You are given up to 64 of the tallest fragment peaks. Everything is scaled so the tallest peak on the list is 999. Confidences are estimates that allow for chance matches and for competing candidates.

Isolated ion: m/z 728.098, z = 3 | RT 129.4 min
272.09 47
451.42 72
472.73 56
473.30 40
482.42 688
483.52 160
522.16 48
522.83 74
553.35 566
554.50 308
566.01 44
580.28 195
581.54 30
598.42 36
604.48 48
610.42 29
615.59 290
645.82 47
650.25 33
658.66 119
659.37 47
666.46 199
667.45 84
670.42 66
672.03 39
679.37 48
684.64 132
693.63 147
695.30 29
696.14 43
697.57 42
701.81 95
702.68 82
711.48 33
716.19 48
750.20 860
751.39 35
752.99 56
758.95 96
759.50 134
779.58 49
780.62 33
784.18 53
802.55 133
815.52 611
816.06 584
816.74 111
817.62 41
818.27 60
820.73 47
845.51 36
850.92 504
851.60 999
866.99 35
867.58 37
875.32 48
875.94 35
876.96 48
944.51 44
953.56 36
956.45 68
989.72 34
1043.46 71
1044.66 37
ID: [TMTpro]-LGEIQVVDASSLLAPLPR [99%]
PTMs: a TMTpro tag on the N-terminus; Molecular formula: C92[13C]7H169N23[15N]2O29; Theoretical neutral mass: 2181.2694 Da; Bond coverage: 10 of 17; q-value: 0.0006; Protein match: Cytosolic endo-beta-N-acetylglucosaminidase (Engase, Q8BX80); Location: 592-609; Measured neutral mass: 2181.272 Da
Peak identities:
750.20	b12-H2O++
482.42	y4
815.52	b13++
553.35	y5
850.92	b14++
615.59	b9++
666.46	y6
483.52	y4 M+1
693.63	b11-H2O++
658.66	b10++
758.95	b12++
667.45	y6 M+1
779.58	y7
604.48	b3
272.09	y2
944.51	b6
953.56	y9
845.51	b5

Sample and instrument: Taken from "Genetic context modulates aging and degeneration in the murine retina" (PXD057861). Sample from Mus musculus. Sample details: material: retina; mixed conditions: nine mouse strains at 4, 12 and 18 months, both sexes, plus pooled carrier channel. Enzymatic digestion was performed using trypsin. Fragmentation by CID; spectra measured on Orbitrap Eclipse. Expect fragment mass errors of up to 0.5 m/z.